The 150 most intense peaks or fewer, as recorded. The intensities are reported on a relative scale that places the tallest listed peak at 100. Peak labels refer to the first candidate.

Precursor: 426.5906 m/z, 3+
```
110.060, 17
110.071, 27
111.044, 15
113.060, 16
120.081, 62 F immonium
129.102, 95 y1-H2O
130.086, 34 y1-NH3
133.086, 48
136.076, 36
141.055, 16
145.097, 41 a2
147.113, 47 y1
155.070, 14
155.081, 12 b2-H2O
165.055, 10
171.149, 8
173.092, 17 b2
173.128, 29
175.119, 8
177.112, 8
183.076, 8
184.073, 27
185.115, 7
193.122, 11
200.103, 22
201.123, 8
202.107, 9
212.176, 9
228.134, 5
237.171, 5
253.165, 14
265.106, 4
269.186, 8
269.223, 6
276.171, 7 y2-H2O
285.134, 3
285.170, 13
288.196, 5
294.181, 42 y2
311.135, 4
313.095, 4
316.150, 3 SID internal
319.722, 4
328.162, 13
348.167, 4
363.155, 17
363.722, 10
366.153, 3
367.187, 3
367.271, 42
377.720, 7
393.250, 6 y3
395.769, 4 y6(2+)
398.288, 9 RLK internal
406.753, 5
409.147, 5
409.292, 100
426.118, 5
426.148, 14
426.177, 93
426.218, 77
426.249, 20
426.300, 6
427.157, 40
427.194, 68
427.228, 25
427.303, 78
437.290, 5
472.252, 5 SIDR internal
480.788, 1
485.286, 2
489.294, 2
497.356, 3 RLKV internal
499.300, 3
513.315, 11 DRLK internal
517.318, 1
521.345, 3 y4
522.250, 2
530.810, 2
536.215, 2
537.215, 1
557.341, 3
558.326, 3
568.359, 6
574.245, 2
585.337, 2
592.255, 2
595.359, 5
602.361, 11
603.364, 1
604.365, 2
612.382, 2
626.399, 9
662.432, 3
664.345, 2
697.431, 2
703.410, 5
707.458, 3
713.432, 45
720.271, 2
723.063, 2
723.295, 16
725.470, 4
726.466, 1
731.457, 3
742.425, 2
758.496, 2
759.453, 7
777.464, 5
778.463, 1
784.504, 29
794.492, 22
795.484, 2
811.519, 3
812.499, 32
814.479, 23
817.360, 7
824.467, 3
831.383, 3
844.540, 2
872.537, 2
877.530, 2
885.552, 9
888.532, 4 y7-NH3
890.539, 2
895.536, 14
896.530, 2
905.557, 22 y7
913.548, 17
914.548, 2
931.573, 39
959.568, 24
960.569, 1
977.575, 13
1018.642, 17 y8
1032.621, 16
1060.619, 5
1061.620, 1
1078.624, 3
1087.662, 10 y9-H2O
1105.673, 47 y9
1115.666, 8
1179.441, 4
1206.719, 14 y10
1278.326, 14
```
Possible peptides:
1. ATSIDRLKVFK (high, 99%)
Elemental formula: C58H100N16O16
Bond coverage: 9 of 10
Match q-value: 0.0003
Protein match: Apolipoprotein L3 (APOL3, O95236)
Observed mass: 1276.750 Da
Stretches of unproven order: R6-L7

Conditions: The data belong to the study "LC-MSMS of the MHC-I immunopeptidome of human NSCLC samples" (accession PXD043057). Species of origin: Homo sapiens. The sample: material: lung tumor tissue; clinical group: non-small cell lung carcinoma; extract: MHC class I immunoprecipitation (W6/32), eluted peptides. Enzyme field: none; sample not digested. Instrument = orbitrap.